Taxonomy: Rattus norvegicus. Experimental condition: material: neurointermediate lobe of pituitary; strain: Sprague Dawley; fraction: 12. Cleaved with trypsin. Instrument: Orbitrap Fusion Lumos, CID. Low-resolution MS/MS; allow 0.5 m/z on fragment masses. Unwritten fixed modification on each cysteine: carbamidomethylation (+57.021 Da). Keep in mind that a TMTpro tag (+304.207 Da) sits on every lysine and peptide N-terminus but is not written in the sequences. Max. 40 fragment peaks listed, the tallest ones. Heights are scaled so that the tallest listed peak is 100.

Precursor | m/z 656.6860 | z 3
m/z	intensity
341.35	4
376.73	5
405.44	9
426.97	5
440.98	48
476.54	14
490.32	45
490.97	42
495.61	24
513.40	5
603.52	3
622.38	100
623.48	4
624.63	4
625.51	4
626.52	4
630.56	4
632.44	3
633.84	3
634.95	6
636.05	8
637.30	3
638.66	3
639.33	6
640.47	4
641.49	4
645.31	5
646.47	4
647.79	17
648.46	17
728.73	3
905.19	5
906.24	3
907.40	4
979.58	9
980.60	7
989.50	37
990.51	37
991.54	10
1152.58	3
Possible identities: {"AHPAAGAVPGASAMSAAAR": "90%"}
Formula: C77[13C]7H139N25[15N]2O25S
Calculated monoisotopic mass: 1967.0332 Da
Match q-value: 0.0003
Observed mass: 1967.036 Da
Order taken from the database: A1-H2, P3-A4, P9-R19
Peak identities:
341.35	4	b4²⁺
376.73	5	b5²⁺
405.44	9	b6²⁺
426.97	5	n/a
440.98	48	b7²⁺
476.54	14	n/a
490.32	45	b8²⁺
490.97	42	n/a
495.61	24	y11²⁺
513.40	5	b2
603.52	3	n/a
622.38	100	n/a
623.48	4	n/a
624.63	4	n/a
625.51	4	n/a
626.52	4	n/a
630.56	4	n/a
632.44	3	n/a
633.84	3	n/a
634.95	6	n/a
636.05	8	n/a
637.30	3	n/a
638.66	3	n/a
639.33	6	n/a
640.47	4	n/a
641.49	4	n/a
645.31	5	n/a
646.47	4	n/a
647.79	17	n/a
648.46	17	n/a
728.73	3	y17²⁺
905.19	5	n/a
906.24	3	n/a
907.40	4	n/a
979.58	9	b8
980.60	7	n/a
989.50	37	y11
990.51	37	n/a
991.54	10	n/a
1152.58	3	n/a